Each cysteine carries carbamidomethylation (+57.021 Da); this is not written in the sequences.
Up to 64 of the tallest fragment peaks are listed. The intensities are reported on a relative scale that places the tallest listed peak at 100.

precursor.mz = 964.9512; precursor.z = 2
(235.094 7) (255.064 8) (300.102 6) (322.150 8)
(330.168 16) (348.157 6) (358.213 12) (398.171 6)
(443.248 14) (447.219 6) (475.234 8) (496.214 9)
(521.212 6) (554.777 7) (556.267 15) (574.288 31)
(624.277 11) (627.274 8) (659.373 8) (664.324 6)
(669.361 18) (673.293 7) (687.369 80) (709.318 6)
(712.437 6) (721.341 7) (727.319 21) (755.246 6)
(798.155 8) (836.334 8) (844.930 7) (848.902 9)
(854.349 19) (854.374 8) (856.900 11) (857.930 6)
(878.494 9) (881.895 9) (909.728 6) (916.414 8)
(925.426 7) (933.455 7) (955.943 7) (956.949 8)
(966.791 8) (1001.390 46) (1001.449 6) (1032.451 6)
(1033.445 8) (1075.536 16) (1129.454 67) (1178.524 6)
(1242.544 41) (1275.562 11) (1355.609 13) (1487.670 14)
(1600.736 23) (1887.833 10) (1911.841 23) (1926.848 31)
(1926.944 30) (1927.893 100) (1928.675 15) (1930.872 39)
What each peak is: 322.150 -> y2; 330.168 -> b3; 358.213 -> internal LLM; 443.248 -> b4; 496.214 -> y4; 556.267 -> b5-H2O; 574.288 -> b5; 624.277 -> y5; 659.373 -> a6; 669.361 -> b6-H2O; 687.369 -> b6; 854.374 -> y7; 856.900 -> y14++; 955.943 -> precursor-H2O++; 1001.390 -> y8; 1075.536 -> b9; 1129.454 -> y9; 1242.544 -> y10; 1355.609 -> y11
Top hit: SELLMIIQM[Oxidation]ETQSSM[Oxidation]R [confident, 99%]
Modifications: oxidation on M9 and oxidation on M15
Theoretical neutral mass: 1927.9053 Da
Precursor error: -9.1 ppm
Share of listed intensity explained: 43%
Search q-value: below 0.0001
Protein: Importin 5 (IPO5, A0ABI0P597)
Location: 91-106
Neutral mass: 1927.888 Da
Stretches of unproven order: S1-E2, E10-T11, M15-R16

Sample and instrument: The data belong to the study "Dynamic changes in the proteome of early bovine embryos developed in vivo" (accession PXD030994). This one is from Bos taurus. The sample: strain: Holstein (donor dams); material: pooled embryos; setting: developed in vivo; time: blastocyst. The protease here was trypsin. The experiment used timsTOF Pro as its mass spectrometer.